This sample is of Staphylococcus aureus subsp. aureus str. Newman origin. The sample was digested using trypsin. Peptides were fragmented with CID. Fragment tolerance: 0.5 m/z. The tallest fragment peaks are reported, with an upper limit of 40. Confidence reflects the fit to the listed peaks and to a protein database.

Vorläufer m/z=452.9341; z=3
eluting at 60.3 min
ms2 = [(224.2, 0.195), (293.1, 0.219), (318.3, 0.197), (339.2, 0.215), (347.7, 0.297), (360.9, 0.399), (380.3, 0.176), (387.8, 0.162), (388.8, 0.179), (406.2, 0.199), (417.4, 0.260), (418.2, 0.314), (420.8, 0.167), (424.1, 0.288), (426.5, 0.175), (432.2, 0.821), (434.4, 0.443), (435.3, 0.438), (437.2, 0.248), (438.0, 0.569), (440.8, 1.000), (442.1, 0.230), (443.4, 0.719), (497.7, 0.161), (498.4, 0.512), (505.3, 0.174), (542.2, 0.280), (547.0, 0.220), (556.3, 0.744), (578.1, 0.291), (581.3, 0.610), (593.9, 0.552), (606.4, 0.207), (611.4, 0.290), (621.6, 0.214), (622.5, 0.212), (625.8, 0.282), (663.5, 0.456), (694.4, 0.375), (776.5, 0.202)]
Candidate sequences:
* AVK[Carbamidomethyl]PPIIYGDVK [tentative]
* [Carbamidomethyl]-AVKPPIIYGDVK [speculative]
Assignments (top candidate):
m/z 418.2: y(4)
m/z 581.3: y(5)
m/z 694.4: y(6)
m/z 347.7: y(6)++
m/z 593.9: y(10)++
m/z 663.5: b(6)
m/z 776.5: b(7)
m/z 388.8: b(7)++
m/z 556.3: b(10)++